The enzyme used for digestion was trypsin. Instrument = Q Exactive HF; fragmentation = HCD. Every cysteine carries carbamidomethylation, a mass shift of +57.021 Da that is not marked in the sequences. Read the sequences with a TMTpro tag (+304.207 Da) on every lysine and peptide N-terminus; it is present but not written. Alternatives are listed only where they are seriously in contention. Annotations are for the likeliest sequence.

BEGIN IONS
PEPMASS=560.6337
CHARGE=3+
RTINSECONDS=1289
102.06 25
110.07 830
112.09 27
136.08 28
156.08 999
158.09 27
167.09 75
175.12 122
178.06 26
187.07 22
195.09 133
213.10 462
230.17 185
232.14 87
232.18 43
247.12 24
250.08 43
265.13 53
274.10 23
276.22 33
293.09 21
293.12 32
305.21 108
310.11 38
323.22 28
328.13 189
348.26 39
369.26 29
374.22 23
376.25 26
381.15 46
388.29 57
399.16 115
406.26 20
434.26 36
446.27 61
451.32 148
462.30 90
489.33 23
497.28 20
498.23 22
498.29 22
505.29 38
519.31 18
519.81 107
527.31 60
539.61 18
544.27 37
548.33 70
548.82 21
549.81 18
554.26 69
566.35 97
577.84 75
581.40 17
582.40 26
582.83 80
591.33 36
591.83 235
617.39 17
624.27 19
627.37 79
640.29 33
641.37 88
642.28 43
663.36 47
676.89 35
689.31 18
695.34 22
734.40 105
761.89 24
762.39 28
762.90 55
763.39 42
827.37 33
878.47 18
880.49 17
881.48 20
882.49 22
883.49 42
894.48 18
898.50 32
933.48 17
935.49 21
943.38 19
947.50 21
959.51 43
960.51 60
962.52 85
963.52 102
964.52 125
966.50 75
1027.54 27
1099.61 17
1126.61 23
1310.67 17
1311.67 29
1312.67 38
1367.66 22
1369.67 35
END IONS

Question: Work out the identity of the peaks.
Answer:
156.08: y(1)+
110.07: Imm-H
213.10: y(2)+
591.83: b(6)++
328.13: y(3)+
195.09: y(2)-H2O+
399.16: y(4)+
305.21: tag ion
519.81: b(4)++
734.40: b(9)++
462.30: b(3)++
641.37: b(7)++
582.83: b(6)-H2O++
762.90: b(10)++
381.15: y(4)-H2O+
642.28: y(7)+
310.11: y(3)-H2O+
676.89: b(8)++
369.26: b(1)++
102.06: Imm-E
187.07: int. GE
498.23: y(5)+
624.27: y(7)-H2O+
943.38: y(10)+

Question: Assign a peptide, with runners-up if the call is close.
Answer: {"KGEDGSVAN[Deamidated]GH": "99%"}

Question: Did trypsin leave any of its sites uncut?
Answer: 1 (after K1).

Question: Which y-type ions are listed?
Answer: y1, y2, y3, y4, y5, y7 and y10.